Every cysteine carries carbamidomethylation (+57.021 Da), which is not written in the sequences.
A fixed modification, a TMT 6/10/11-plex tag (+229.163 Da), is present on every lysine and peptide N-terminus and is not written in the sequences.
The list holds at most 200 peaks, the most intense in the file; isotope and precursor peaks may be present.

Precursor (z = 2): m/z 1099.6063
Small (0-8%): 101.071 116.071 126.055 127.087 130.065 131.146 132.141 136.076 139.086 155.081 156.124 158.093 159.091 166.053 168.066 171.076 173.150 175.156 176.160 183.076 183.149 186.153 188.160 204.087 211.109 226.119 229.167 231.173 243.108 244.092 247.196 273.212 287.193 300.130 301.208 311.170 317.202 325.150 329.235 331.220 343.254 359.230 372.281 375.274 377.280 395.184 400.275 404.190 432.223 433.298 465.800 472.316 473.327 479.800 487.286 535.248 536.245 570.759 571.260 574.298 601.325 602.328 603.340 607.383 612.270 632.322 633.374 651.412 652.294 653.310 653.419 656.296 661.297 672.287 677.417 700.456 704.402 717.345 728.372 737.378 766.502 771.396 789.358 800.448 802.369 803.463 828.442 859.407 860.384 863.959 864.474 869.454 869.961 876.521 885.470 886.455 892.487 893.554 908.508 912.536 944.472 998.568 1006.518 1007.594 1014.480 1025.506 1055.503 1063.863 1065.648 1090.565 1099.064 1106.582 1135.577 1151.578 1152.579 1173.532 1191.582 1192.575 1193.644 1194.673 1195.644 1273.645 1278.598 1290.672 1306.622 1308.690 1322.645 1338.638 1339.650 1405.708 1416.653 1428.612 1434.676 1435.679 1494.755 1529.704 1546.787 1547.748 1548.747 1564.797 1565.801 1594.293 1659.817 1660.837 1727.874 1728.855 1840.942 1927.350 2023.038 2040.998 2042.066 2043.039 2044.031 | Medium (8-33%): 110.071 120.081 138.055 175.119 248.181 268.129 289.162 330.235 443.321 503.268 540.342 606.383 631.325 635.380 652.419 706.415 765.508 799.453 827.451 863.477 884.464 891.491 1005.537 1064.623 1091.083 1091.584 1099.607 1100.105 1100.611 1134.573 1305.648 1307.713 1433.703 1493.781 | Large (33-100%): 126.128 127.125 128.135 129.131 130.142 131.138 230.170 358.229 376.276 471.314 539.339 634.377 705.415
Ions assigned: 376.276: y1 +K, 539.339: y2 +Y, 652.419: y3 +I, 765.508: y4 +I, 893.554: y5 +Q, 1064.623: y7 +GN, 1307.713: y9 +NE, 1493.781: y10 +W, 1727.874: y12 +YA, 358.229: b1 +Q, 471.314: b2 +L, 634.377: b3 +Y, 705.415: b4 +A, 891.491: b5 +W, 1005.537: b6 +N, 1134.573: b7 +E, 1305.648: b9 +GN, 1433.703: b10 +Q, 1546.787: b11 +I, 1290.672: y9-NH3, 330.235: a1, 443.321: a2, 606.383: a3, 677.417: a4, 1106.582: a7, 1405.708: a10, 1091.083: parent-NH3++, 1099.607: parent++, 243.108: int(NQ), 244.092: int(NE), 300.130: int(GNQ), 101.071: immonium Q, 136.076: immonium Y, 159.091: immonium W, 230.170: whole tag, 126.128: reporter ion, 127.125: reporter ion, 128.135: reporter ion, 129.131: reporter ion, 130.142: reporter ion, 131.138: reporter ion, 131.146: reporter ion, 132.141: reporter ion iso1, 231.173: whole tag iso1, 359.230: b1 iso1, 377.280: y1 iso1, 472.316: b2 iso1, 540.342: y2 iso1, 607.383: a3 iso1, 635.380: b3 iso1, 653.419: y3 iso1, 706.415: b4 iso1, 892.487: b5 iso1, 1091.584: parent-NH3++ iso1, 1100.105: parent++ iso1, 1100.611: parent++ iso2, 1135.577: b7 iso1
Peptide matches:
1. QLYAWNEGNQIIYK | almost certain, 99%
Modified residues: only the fixed ones
Intensity explained: 70%
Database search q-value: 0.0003
Neutral mass: 2197.198 Da
Residues the ladder does not order: G8-N9

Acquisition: The sample was sourced from Homo sapiens. Sample conditions: run type: fraction series; material: synovial tissue; mixed groups: rheumatoid arthritis pools and osteoarthritis pools; extract: high pH reversed-phase peptide fraction. Proteins were digested with trypsin. Acquisition details: instrument Q Exactive, fragmentation HCD.